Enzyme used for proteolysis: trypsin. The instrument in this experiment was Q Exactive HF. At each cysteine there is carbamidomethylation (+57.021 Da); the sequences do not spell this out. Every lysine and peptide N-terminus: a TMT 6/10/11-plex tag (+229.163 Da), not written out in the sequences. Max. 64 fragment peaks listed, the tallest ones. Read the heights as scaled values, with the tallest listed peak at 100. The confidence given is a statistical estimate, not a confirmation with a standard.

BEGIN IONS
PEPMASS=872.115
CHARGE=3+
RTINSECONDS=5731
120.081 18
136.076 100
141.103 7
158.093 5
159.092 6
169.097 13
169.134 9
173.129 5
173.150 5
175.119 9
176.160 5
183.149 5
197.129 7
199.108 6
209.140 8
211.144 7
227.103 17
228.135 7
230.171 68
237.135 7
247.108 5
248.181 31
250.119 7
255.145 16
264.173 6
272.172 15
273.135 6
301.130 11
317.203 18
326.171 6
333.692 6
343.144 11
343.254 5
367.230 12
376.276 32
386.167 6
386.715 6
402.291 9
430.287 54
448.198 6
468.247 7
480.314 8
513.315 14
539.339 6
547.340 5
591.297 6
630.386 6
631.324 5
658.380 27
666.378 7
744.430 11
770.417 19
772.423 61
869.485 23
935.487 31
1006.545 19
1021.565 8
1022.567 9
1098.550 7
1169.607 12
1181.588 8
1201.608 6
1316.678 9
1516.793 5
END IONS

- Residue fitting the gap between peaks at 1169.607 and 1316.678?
  Gap of 147.071 observed, consistent with residue mass 147.068 for phenylalanine (F).

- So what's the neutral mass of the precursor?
  Result 2613.323 Da; calc: (m/z − 1.00728) × 3.

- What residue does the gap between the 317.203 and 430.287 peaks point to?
  The residue mass of leucine or isoleucine (L/I) is 113.084, which matches the gap of 113.084.

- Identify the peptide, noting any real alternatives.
  SLPMNYYTVFYHVQEQLPR
Conf.: 99%

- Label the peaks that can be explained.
  imm(F) 120.081, imm(Y) 136.076, y1-NH3 158.093, y1 175.119, int(LP-CO) 183.149, int(HV-CO) 209.140, int(LP) 211.144, int(VQ) 228.135, intact tag 230.171, int(HV) 237.135, y2-NH3 255.145, y2 272.172, int(YH-CO) 273.135, int(YH) 301.130, b1 317.203, int(PMN) 343.144, int(QEQ) 386.167, a2 402.291, b2 430.287, int(FYH) 448.198, int(EQLP) 468.247, y4 513.315, a4 630.386, b4 658.380, a5 744.430, y6 770.417, b5 772.423, y7 869.485, b6 935.487, y8 1006.545, b7 1098.550, y9 1169.607, b8-H2O 1181.588, y10 1316.678, y12 1516.793

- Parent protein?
  2-hydroxyacyl-CoA lyase 1 (Hacl1, Q9QXE0), residues 375 to 393.

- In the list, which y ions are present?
  y1, y2, y4, y6, y7, y8, y9, y10 and y12.

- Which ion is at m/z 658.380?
  The ion at m/z 658.380 is b4, corresponding to the first 4 residues (SLPM), charge 1+.

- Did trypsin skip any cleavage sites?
  None.